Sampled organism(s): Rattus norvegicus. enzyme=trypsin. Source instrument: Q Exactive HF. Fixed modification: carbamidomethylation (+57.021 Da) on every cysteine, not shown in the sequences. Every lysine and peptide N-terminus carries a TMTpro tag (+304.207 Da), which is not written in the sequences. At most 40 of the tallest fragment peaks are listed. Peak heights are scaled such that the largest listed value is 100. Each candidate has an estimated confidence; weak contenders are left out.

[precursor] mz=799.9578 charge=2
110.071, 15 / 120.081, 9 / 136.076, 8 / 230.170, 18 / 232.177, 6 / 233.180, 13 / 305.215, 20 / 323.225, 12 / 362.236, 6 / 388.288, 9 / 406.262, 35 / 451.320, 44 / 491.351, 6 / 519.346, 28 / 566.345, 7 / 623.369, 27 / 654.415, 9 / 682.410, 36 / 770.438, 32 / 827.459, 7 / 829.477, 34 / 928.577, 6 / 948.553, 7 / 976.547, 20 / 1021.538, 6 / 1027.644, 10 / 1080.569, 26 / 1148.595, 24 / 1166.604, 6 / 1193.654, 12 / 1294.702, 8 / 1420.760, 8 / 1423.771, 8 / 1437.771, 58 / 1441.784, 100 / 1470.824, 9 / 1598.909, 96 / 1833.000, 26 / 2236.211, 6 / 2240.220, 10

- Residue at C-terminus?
  K (lysine).

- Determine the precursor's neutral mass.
  The neutral mass is 1597.901 Da, from (m/z − 1.00728) × 2.

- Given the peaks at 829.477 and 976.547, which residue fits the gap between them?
  Spacing 147.070 -> phenylalanine (F), residue mass 147.068.

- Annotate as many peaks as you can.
  451.320 is y1 | 566.345 is y2 | 623.369 is y3 | 770.438 is y4 | 1080.569 is y6 | 1193.654 is y7 | 406.262 is b1 | 519.346 is b2 | 682.410 is b3 | 829.477 is b4 | 976.547 is b5 | 1148.595 is b7 | 491.351 is a2 | 654.415 is a3 | 948.553 is a5 | 1598.909 is precursor | 120.081 is imm(F) | 136.076 is imm(Y) | 305.215 is intact tag

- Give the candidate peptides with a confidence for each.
  1. TIYFFGDK, very high